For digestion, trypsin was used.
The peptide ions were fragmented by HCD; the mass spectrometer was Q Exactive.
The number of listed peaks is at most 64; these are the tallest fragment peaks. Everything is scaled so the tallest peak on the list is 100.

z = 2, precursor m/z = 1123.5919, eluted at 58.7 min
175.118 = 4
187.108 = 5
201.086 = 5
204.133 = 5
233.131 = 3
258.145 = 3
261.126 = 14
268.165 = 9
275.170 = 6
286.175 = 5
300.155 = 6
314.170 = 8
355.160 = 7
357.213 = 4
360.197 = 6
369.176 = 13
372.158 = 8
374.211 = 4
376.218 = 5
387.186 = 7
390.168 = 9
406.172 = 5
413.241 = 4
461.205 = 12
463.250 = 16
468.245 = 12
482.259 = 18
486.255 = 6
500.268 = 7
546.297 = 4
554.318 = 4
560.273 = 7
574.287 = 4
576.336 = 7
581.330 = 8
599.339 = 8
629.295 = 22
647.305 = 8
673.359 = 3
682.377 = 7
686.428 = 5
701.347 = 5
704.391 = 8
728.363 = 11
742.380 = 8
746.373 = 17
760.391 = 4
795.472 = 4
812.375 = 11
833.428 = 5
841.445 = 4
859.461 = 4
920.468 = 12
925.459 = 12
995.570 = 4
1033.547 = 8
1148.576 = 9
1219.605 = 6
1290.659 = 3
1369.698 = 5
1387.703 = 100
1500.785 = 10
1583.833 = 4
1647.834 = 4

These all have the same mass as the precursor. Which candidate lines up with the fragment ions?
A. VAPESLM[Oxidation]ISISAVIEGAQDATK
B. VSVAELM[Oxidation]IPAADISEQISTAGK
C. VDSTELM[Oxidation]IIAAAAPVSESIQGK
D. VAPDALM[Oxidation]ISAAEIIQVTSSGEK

VSVAELM[Oxidation]IPAADISEQISTAGK, labeled B.

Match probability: 90%
Identified fragments: 187.108 is b2; 201.086 is int(AE); 204.133 is y2; 233.131 is int(LM[Oxidation]-CO); 258.145 is y3-NH3; 261.126 is int(LM[Oxidation]); 268.165 is b3-H2O; 275.170 is y3; 286.175 is b3; 300.155 is int(VAE); 314.170 is int(AEL); 355.160 is int(PAAD); 357.213 is b4; 372.158 is int(ELM[Oxidation]-H2O); 374.211 is int(LM[Oxidation]I); 376.218 is y4; 387.186 is int(SVAE); 390.168 is int(ELM[Oxidation]); 413.241 is int(VAEL); 461.205 is int(AELM[Oxidation]); 463.250 is y5; 468.245 is b5-H2O; 486.255 is b5; 576.336 is y6; 581.330 is b6-H2O; 599.339 is b6; 682.377 is b7-CH4SO; 704.391 is y7; 728.363 is b7-H2O; 742.380 is y15-NH3(2+); 746.373 is b7; 833.428 is y8; 841.445 is b8-H2O; 859.461 is b8; 920.468 is y9; 1033.547 is y10; 1148.576 is y11; 1219.605 is y12; 1290.659 is y13; 1369.698 is y14-H2O; 1387.703 is y14; 1500.785 is y15; 1583.833 is y16-CH4SO; 1647.834 is y16